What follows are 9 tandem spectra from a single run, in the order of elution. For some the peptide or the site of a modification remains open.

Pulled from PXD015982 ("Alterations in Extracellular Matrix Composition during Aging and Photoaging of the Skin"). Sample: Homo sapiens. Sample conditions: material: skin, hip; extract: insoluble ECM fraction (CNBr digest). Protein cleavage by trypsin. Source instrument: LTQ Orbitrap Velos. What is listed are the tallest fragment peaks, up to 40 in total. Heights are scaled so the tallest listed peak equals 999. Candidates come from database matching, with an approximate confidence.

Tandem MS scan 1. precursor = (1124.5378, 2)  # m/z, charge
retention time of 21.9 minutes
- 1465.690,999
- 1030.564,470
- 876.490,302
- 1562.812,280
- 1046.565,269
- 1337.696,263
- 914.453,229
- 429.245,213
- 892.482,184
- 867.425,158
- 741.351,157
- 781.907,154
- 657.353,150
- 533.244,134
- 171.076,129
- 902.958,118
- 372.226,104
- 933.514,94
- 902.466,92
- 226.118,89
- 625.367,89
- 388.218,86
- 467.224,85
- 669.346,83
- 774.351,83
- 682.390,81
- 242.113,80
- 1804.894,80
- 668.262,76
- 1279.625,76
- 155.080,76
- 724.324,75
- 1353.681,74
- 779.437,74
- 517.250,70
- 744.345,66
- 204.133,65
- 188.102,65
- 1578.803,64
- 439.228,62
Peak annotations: 1030.564: y12, 876.490: y10, 1562.812: y18, 1337.696: y15, 429.245: y5, 781.907: y18 2+, 533.244: internal PGAP(+15.99)GH, 171.076: internal P(+15.99)G, 372.226: y4, 933.514: y11, 902.466: y21 2+, 226.118: internal GAP, 625.367: y7, 467.224: internal P(+15.99)GAPGA, 669.346: y15 2+, 682.390: y8, 242.113: internal P(+15.99)GA, 668.262: b8-H2O, 155.080: internal PG, 779.437: y9, 204.133: y2
Proposed sequence: GENGSP(+15.99)GAPGAP(+15.99)GHPGPPGPVGPAGK
Posterior probability: 30%
Also possible: GENGSP(+15.99)GAPGAPGHP(+15.99)GPPGPVGPAGK (confidence 5%)
The site of the modification is ambiguous.

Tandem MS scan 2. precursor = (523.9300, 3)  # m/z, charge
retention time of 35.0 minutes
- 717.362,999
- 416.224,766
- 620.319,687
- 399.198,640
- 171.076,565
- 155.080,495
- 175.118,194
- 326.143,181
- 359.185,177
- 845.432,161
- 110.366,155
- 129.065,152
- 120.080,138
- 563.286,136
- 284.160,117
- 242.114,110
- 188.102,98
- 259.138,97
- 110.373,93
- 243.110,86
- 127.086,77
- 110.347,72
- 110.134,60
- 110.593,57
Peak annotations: 717.362: y7, 416.224: y4, 620.319: y6, 399.198: y4-NH3, 171.076: internal P(+15.99)G, 155.080: internal PG, 175.118: y1, 359.185: y7 2+, 845.432: y9, 129.065: b2, 120.080: F immonium, 563.286: y5, 284.160: internal P(+15.99)GI, 242.114: internal GAP(+15.99), 243.110: b3, 127.086: internal PG-CO
Proposed sequence: GANGAP(+15.99)GIAGAPGFP(+15.99)GAR
Posterior probability: 35%

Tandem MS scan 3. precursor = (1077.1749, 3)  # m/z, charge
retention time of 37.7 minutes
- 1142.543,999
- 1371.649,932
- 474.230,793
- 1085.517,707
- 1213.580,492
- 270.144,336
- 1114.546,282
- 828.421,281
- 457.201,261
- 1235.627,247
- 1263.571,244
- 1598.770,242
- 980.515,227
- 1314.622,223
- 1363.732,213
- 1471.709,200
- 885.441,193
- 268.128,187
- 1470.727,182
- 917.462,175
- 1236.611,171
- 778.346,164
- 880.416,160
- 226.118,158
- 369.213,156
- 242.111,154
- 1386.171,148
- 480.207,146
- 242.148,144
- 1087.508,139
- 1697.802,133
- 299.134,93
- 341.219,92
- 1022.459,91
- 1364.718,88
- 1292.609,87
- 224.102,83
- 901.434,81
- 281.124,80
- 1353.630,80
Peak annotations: 1142.543: y12, 1371.649: y15, 474.230: y4, 1085.517: y11, 1213.580: y13, 270.144: internal P(+15.99)GV, 828.421: y8, 457.201: y4-NH3, 1263.571: b14, 1598.770: y18, 1314.622: y14, 885.441: y9, 268.128: internal GPP(+15.99), 1470.727: y16, 880.416: b20 2+, 369.213: internal P(+15.99)GVV, 242.111: b3, 480.207: internal PP(+15.99)GPD, 299.134: b4, 224.102: b3-H2O, 281.124: b4-H2O, 1353.630: y15-H2O
Proposed sequence: GPSGPP(+15.99)GPDGNKGEP(+15.99)GVVGAVGTAGP(+15.99)SGPSGLP(+15.99)GER
Posterior probability: 35%

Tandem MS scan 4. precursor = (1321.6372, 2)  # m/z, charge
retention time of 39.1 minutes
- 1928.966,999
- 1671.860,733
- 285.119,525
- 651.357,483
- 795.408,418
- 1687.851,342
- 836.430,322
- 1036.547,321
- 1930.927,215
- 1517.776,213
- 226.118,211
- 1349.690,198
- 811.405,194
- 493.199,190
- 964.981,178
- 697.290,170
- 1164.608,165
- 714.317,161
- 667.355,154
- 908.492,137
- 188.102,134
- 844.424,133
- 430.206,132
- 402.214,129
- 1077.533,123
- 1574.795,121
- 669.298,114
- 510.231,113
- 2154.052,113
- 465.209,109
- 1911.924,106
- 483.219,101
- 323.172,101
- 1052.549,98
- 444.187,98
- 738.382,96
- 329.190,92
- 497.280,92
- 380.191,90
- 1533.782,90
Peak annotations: 1928.966: y22, 1671.860: y19, 285.119: internal P(+15.99)GN, 651.357: y7, 795.408: y9, 836.430: y19 2+, 1036.547: y12, 1517.776: y17, 226.118: internal PGA, 1349.690: y15, 964.981: y22 2+, 697.290: b8-NH3, 1164.608: y13, 714.317: b8, 908.492: y10, 1077.533: y25 2+, 1574.795: y18, 510.231: internal P(+15.99)GNPGA, 2154.052: y25, 1911.924: y22-NH3, 483.219: internal PGAP(+15.99)GS, 323.172: internal PGPA, 738.382: y8, 329.190: y3, 497.280: y5, 380.191: internal PGPAG
Proposed sequence: GFP(+15.99)GNPGAP(+15.99)GSPGPAGQQGAIGSPGPAGPR
Posterior probability: 25%
Also possible: GFP(+15.99)GNPGAPGSP(+15.99)GPAGQQGAIGSPGPAGPR (confidence 10%)
The site of the modification is ambiguous.

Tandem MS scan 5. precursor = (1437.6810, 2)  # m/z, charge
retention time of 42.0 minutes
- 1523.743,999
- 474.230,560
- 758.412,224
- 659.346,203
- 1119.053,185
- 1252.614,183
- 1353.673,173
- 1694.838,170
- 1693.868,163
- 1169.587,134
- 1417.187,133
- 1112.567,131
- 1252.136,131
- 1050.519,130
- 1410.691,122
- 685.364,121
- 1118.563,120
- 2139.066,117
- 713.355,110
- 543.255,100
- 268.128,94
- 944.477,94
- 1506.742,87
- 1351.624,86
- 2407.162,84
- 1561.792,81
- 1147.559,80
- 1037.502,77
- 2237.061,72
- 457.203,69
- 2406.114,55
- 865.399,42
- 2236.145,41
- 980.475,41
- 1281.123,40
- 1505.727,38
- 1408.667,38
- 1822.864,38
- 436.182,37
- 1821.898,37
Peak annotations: 1523.743: y16, 474.230: y4, 758.412: y7, 659.346: y6, 1353.673: y14, 1169.587: y12, 1112.567: y11, 1410.691: y15, 1118.563: y23 2+, 2139.066: y22, 543.255: internal PP(+15.99)GFQ, 268.128: internal GPP(+15.99), 944.477: y9, 1351.624: b14, 457.203: y4-NH3, 1505.727: y16-H2O, 1821.898: y19
Proposed sequence: GEQGPP(+15.99)GPP(+15.99)GFQGLP(+15.99)GPSGPAGEVGKP(+15.99)GER
Posterior probability: 35%

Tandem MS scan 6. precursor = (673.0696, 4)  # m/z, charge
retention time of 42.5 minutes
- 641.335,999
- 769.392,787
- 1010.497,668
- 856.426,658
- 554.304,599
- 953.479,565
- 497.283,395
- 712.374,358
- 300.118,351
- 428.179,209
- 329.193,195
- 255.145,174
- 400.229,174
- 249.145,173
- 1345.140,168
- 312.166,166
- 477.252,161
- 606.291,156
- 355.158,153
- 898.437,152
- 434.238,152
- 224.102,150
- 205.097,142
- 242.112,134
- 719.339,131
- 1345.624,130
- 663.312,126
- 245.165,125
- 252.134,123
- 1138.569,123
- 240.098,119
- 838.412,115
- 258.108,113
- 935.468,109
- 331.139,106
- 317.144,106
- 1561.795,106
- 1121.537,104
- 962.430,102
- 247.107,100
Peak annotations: 641.335: y7, 769.392: y9, 1010.497: y12, 856.426: y10, 554.304: y6, 953.479: y11, 497.283: y5, 712.374: y8, 300.118: internal P(+15.99)GE, 428.179: internal P(+15.99)GEQ, 329.193: y3, 255.145: y2-NH3, 400.229: y4, 249.145: y5 2+, 1345.140: precursor 2+, 312.166: y3-NH3, 355.158: internal PP(+15.99)GS, 898.437: b10, 224.102: internal GPS-H2O, 205.097: b2, 242.112: internal GPS, 719.339: y16 2+, 252.134: internal GPP, 1138.569: y13, 240.098: internal EQ-H2O, 838.412: y10-H2O, 258.108: internal EQ, 935.468: y11-H2O, 331.139: b4-H2O, 1121.537: y13-NH3
Proposed sequence: GFSGLQGPPGPP(+15.99)GSP(+15.99)GEQGPSGASGPAGPR
Posterior probability: 30%

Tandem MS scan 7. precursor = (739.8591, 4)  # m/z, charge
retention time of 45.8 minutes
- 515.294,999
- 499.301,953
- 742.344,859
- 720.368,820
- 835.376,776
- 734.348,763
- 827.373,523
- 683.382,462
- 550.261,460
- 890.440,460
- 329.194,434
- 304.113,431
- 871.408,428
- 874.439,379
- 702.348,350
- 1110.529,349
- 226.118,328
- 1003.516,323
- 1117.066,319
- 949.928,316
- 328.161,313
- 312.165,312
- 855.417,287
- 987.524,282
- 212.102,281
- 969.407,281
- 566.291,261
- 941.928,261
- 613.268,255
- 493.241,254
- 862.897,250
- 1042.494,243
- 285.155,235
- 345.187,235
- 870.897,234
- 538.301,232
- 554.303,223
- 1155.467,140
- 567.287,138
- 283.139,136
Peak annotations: 515.294: y5, 742.344: y15 2+, 720.368: b8, 835.376: y17 2+, 550.261: b6, 874.439: b10, 702.348: b8-H2O, 1110.529: y24-NH3 2+, 226.118: internal PQ, 949.928: y20 2+, 328.161: y3-NH3, 987.524: b11, 212.102: internal NP, 566.291: internal P(+15.99)GPQGL, 613.268: internal P(+15.99)GRDGN, 493.241: y10 2+, 1042.494: y11, 345.187: y3, 870.897: y18 2+, 283.139: internal GPQ
Proposed sequence: GPP(+15.99)GPQGLPGLAGTAGEP(+15.99)GRDGNPGSDGLP(+15.99)GR
Posterior probability: 10%
Also possible: GPP(+15.99)GPQGLPGLAGTAGEP(+15.99)GRDGNP(+15.99)GSDGLPGR (confidence 10%); GPP(+15.99)GPQGLP(+15.99)GLAGTAGEPGRDGNPGSDGLP(+15.99)GR (confidence 5%)
The site of the modification is ambiguous.

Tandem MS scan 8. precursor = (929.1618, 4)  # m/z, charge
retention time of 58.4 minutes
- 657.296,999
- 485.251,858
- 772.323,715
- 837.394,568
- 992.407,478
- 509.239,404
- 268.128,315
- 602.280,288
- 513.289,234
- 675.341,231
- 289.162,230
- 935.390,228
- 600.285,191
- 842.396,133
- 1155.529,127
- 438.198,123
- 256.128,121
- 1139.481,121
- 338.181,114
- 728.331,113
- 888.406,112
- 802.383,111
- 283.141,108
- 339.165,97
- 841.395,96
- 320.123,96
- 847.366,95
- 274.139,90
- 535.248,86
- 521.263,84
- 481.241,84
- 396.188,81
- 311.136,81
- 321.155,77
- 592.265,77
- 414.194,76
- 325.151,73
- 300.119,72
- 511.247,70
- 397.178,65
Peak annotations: nothing assigned
Proposed sequence: not identified

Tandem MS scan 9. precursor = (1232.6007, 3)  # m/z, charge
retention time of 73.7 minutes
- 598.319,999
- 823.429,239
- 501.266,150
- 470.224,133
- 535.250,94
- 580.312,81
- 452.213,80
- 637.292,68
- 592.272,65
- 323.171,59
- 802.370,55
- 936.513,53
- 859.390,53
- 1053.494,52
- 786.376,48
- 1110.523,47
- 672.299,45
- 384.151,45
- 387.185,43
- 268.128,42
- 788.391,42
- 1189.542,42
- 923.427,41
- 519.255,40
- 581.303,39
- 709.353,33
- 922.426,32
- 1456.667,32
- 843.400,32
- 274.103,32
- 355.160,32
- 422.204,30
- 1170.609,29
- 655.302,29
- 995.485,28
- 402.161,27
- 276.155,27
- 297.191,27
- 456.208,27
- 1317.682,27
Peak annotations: 598.319: y5, 823.429: y7, 501.266: y4, 535.250: internal PP(+15.99)GPP(+15.99)G, 580.312: y5-H2O, 452.213: internal PPQE, 637.292: b8-H2O, 323.171: internal PQP, 936.513: y8, 384.151: b5-H2O, 387.185: y3-NH3, 268.128: internal GPP(+15.99), 1189.542: b14, 519.255: internal PP(+15.99)GPPG, 709.353: y6-NH3, 922.426: b11, 1456.667: b17, 274.103: b3, 355.160: internal PQE, 422.204: internal P(+15.99)GPPG, 1170.609: y10, 655.302: b8, 402.161: b5, 276.155: y2, 1317.682: y11
Proposed sequence: TGDAGPVGPP(+15.99)GPP(+15.99)GPP(+15.99)GPPGPPSAGFDFSFLPQPPQEK
Posterior probability: 35%